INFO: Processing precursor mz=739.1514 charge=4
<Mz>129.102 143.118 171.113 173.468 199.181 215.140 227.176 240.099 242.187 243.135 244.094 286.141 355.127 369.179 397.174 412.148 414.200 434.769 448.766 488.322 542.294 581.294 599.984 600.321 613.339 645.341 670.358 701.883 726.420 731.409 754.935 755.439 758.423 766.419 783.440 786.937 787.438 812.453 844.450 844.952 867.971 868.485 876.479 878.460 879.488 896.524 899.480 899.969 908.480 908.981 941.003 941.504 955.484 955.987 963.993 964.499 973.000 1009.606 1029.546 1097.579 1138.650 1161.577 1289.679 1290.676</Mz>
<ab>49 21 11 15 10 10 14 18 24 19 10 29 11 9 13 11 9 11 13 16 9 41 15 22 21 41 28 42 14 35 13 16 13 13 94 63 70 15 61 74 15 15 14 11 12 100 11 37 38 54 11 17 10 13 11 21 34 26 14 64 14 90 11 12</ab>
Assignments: 488.32 = y(4); 731.41 = y(7); 1161.58 = y(10); 581.29 = y(10)(2+); 1289.68 = y(11); 645.34 = y(11)(2+); 701.88 = y(12)(2+); 758.42 = y(13)(2+); 786.94 = y(14)(2+); 844.45 = y(15)(2+); 908.48 = y(16)(2+); 973.00 = y(17)(2+); 1029.55 = y(18)(2+); 171.11 = b(2); 286.14 = b(3); 542.29 = b(5); 670.36 = b(7); 783.44 = b(8); 896.52 = b(9); 448.77 = b(9)(2+); 1009.61 = b(10); 1138.65 = b(11); 1097.58 = y(10)-CH4SO; 613.34 = y(11)-CH4SO(2+); 754.94 = y(14)-CH4SO(2+); 812.45 = y(15)-CH4SO(2+); 876.48 = y(16)-CH4SO(2+); 899.48 = y(16)-H2O(2+); 899.97 = y(16)-NH3(2+); 941.00 = y(17)-CH4SO(2+); 963.99 = y(17)-H2O(2+); 766.42 = b(8)-NH3; 143.12 = a(2); 199.18 = int LL-CO; 215.14 = int LE-CO; 227.18 = int LL; 242.19 = int IK; 243.14 = int LE; 244.09 = int QD; 414.20 = int QDGI; 755.44 = y(14)-CH4SO(2+)+i; 787.44 = y(14)(2+)+i; 844.95 = y(15)(2+)+i; 908.98 = y(16)(2+)+i; 941.50 = y(17)-CH4SO(2+)+i; 964.50 = y(17)-H2O(2+)+i; 1290.68 = y(11)+i
Proposed peptide: GIDKQGALLLEQDGIIKPWM(ox)GGEISLR, 0.99
Modified residues: oxidation on M20 | Elemental formula: C131H217N35O40S | Calculated monoisotopic mass: 2952.5743 Da | Mass error: +0.7 ppm | Matched intensity: 84% | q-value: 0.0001 | Species: Escherichia coli | Stretches of unproven order: G1-I2, K4-Q5, G6-A7, P18-M20, G21-E23, I24-R27

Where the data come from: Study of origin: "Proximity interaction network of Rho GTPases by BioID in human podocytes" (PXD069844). The origin of the sample is Homo sapiens. Sample conditions: material: immortalized podocytes, streptavidin pulldown; treatment: BioID bait Rac1; genotype: nucleotide-free mutant. Protein digestion was performed with trypsin. Instrument = Orbitrap Fusion.